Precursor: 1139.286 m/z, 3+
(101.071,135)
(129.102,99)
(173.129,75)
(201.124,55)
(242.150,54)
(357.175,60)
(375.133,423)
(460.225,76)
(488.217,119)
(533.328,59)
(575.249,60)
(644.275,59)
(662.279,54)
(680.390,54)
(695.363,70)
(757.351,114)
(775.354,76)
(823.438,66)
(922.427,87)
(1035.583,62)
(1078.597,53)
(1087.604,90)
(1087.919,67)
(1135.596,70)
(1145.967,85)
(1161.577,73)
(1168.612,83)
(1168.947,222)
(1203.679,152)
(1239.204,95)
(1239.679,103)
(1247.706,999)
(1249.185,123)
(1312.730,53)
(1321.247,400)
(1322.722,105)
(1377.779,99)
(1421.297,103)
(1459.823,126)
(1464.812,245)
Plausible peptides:
1. MDQISSLFPQLENIQLVGAKGPQQIFTATLK | 90%
Molecular formula: C154H251N39O46S; Bond coverage: 11 of 30; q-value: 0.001; Protein: Serine/threonine protein kinase (Amuc_0196, B2UM91); Protein positions: 9-39; Species: Akkermansia muciniphila; Order not fixed by the main ion series: M1-Q3, P9-L11, E12-V17, G18-K20, P22-F26, T27-K31
Ions assigned:
  1247.706 y23 2+
  375.133 b3
  1321.247 y24 2+
  1464.812 y27 2+
  1203.679 y11
  101.071 Q immonium
  1459.823 y14
  488.217 b4
  757.351 b7-H2O
  1421.297 y26 2+
  1377.779 y25 2+
  129.102 y1-H2O
  922.427 b8
  460.225 a4
  173.129 internal IS-CO
  1135.596 b21 2+
  357.175 internal DQI
  575.249 b5
  533.328 y5
  644.275 b6-H2O
  201.124 internal IS
  242.150 internal QI
  662.279 b6
  1078.597 y20 2+
  1312.730 y24-NH3 2+

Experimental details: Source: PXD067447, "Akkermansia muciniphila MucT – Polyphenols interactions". Organism of origin: Akkermansia muciniphila ATCC BAA-835. The sample: strain: MucT (ATCC BAA-835); material: cells; medium: basal medium; treatment: vehicle control; time: 12 h. The proteins underwent trypsin digestion. Instrument = Orbitrap Exploris 480; fragmentation = HCD.